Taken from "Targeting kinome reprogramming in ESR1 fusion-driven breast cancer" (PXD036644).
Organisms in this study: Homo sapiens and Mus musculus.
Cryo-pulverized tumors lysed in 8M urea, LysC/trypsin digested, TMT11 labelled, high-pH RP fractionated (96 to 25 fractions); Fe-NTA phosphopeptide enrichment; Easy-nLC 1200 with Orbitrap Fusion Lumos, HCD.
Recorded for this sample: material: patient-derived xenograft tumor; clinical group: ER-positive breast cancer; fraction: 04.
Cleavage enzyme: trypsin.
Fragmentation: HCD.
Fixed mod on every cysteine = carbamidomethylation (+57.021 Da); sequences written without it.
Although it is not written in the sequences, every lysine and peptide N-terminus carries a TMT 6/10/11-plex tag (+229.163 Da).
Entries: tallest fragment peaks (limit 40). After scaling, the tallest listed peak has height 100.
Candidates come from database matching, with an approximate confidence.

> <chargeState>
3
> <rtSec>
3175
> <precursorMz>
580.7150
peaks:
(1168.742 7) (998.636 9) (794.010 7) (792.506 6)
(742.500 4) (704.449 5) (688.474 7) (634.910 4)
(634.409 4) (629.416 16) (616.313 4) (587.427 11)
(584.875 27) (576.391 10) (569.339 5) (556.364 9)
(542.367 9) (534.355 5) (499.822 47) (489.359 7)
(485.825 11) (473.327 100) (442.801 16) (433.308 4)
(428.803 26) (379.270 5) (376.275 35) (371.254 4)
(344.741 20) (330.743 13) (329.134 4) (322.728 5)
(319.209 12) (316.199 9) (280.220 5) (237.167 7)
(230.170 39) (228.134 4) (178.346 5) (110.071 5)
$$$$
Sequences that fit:
1. KTPVNIGVPK (almost certain, 99%)
Calculated mass: 1739.1278 Da
Intensity explained: 71%
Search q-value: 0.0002
Measured neutral mass: 1739.123 Da
Assigned peaks: 228.13 -> int. NI | 230.17 -> whole tag | 237.17 -> y2++ | 319.21 -> y7+++ | 344.74 -> b2++ | 376.28 -> y1+ | 442.80 -> b4++ | 473.33 -> y2+ | 499.82 -> b5++ | 556.36 -> b6++ | 584.88 -> b7++ | 587.43 -> b1+ | 629.42 -> y4+ | 634.41 -> b8++ | 634.91 -> b8++ 13C | 688.47 -> b2+ | 742.50 -> y5+ | 998.64 -> b5+ | 1168.74 -> b7+